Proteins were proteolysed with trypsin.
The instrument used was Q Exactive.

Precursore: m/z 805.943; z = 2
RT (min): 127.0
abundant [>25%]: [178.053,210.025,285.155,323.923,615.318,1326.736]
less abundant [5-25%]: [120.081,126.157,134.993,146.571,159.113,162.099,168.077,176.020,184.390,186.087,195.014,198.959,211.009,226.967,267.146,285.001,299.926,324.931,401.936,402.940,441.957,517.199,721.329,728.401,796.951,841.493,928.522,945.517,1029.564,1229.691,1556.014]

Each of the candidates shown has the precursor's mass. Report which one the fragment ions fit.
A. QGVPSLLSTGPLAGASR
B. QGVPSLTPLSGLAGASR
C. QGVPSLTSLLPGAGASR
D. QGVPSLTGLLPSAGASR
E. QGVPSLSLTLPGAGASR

(C)

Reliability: 99%
Labelled peaks:
168.08 b2-H2O
186.09 b2
267.15 b3-H2O
285.16 b3
615.32 y7
728.40 y8
796.95 precursor-H2O^2
841.49 y9
928.52 y10
1029.56 y11
1229.69 y13
1326.74 y14